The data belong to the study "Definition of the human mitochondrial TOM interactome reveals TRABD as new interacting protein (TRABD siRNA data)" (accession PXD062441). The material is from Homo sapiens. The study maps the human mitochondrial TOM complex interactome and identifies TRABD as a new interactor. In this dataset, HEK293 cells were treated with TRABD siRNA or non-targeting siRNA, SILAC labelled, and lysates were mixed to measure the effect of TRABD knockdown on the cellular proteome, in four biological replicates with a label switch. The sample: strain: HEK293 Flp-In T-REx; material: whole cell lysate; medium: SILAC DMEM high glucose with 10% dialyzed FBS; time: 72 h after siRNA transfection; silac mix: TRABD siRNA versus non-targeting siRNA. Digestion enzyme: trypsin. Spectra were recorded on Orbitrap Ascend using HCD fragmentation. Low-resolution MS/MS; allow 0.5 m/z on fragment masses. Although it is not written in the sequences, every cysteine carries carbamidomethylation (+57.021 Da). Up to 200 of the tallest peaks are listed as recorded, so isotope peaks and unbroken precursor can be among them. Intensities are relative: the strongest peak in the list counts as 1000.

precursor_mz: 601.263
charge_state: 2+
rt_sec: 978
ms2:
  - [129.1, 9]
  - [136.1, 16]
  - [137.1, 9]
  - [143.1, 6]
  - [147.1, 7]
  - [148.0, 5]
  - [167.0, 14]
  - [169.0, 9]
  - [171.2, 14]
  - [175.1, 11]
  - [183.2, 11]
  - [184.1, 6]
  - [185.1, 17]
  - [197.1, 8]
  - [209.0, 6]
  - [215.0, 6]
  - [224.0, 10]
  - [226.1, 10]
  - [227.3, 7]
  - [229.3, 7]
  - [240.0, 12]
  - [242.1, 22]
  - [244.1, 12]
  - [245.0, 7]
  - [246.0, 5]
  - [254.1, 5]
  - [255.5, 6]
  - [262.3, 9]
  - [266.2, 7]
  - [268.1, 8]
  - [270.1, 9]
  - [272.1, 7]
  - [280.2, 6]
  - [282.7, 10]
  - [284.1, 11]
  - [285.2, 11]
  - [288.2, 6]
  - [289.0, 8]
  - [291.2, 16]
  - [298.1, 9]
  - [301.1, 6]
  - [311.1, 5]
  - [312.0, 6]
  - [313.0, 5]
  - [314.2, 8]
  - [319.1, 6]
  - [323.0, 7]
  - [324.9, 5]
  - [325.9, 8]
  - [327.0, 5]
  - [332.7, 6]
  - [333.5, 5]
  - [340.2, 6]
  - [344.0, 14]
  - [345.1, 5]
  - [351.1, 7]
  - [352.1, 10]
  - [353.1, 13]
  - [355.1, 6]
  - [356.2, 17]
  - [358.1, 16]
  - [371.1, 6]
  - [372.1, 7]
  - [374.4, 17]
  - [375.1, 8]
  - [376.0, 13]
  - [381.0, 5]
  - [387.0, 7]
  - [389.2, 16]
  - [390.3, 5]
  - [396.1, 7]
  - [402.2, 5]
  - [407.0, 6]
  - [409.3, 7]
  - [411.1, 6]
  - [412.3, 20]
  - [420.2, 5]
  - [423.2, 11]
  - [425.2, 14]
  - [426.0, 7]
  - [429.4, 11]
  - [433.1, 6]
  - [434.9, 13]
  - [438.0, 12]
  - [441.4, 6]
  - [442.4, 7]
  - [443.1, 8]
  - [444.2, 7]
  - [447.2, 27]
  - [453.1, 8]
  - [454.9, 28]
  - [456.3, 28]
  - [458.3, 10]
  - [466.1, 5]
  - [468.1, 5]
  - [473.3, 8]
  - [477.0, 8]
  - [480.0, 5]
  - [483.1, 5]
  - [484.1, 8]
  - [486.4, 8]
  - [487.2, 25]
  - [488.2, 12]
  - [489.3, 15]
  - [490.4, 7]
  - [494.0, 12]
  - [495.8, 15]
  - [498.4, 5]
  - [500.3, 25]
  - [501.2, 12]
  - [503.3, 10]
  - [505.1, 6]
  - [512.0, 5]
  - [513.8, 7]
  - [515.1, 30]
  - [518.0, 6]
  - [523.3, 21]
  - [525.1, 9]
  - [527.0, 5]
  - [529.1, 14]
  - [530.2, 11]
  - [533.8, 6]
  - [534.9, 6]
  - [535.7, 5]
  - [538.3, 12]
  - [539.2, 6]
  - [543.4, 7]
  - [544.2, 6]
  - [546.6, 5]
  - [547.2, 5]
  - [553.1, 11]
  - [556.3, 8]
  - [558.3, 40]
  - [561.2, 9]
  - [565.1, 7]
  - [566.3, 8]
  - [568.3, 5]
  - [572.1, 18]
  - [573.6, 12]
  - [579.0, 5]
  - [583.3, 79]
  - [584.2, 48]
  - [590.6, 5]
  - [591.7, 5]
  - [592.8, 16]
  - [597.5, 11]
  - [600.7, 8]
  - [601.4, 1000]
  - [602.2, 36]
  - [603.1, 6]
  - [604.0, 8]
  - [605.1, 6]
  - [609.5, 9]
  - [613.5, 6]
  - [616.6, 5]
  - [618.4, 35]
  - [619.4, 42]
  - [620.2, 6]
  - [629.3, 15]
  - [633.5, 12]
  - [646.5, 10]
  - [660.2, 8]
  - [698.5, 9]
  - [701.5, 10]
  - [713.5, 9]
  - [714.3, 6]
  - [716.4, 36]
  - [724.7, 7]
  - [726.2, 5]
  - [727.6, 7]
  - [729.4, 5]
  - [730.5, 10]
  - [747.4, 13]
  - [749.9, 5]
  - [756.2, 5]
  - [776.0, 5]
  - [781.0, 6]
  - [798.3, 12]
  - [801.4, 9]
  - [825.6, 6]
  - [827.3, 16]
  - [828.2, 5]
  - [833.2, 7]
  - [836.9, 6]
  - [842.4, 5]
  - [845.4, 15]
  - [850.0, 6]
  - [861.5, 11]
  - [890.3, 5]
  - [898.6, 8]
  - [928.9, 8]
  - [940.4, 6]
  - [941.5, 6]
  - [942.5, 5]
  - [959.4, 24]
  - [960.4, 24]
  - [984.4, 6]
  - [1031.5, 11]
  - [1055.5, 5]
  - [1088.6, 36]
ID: LGADESEEEGR[Label:13C(6)15N(4)] (99%)
PTMs: a heavy SILAC label on R11
Chemical formula: C40[13C]6H74N10[15N]4O23
Calculated monoisotopic mass: 1200.5134 Da
Explained intensity: 6%
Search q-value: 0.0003
From protein: Nardilysin (NRDC, O43847)
Organism: Homo sapiens
Measured neutral mass: 1200.511 Da
Residues whose order the peaks leave open: A3-D4, E9-G10
Peak labels: 716.4 is y6+ | 1088.6 is y10+ | 500.3 is y4+ | 185.1 is y1+ | 845.4 is y7+ | 629.3 is y5+ | 171.2 is b2+ | 1031.5 is y9+ | 371.1 is y3+ | 143.1 is a2+ | 468.1 is b5-H2O+